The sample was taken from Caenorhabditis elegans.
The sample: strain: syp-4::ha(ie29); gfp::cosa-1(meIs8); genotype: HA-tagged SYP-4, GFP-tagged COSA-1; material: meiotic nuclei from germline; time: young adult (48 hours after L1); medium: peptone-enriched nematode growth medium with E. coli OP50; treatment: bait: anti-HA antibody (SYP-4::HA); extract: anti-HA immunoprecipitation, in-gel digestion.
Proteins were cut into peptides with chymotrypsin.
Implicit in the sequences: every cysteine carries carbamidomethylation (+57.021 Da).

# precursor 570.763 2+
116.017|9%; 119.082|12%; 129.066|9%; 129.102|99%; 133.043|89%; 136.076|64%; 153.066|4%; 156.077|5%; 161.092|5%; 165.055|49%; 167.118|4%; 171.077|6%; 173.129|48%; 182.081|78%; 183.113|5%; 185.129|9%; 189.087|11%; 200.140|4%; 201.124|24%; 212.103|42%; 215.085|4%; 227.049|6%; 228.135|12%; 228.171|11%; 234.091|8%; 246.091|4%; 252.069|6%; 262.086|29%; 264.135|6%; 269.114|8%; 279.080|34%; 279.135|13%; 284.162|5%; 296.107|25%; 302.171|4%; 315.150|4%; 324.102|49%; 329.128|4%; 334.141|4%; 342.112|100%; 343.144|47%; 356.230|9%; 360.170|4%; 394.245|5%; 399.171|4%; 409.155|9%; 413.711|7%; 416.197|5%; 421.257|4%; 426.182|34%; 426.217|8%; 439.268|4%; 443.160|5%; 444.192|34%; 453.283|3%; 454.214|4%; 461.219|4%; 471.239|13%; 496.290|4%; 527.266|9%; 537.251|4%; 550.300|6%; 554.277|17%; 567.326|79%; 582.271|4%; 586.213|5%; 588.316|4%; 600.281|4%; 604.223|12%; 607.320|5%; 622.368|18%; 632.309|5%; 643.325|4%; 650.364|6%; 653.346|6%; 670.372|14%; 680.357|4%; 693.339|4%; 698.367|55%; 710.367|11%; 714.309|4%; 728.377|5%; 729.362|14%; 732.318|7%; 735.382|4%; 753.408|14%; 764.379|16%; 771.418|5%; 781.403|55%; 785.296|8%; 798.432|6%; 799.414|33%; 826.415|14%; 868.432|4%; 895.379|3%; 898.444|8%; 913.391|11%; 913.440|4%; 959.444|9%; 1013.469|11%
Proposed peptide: AGVKPNMTCY (confidence 99%)
PTMs: only the fixed ones; Elemental formula: C48H77N13O15S2; Theoretical neutral mass: 1139.5104 Da; Source protein: Probable methylmalonate-semialdehyde/malonate-semialdehyde dehydrogenase [acylating], mitochondrial (alh-8, P52713); Location: 395-404; Taxon: Caenorhabditis elegans; Measured neutral mass: 1139.511 Da
Assigned peaks: y1 182.081; y2 342.112; y3 443.160; y6 785.296; y7 913.391; b2 129.066; b3 228.135; b4 356.230; b5 453.283; b6 567.326; b7 698.367; b8 799.414; b9 959.444; y2-H2O 324.102; y7-H2O 895.379; b6-NH3 550.300; b7-H2O 680.357; b8-H2O 781.403; a3 200.140; a7 670.372; a8 771.418; internal PNM 343.144; internal VKPN 439.268; internal PNMT 444.192; internal KPNM 471.239; internal PNMTC 604.223; C(cam) immonium 133.043; Y immonium 136.076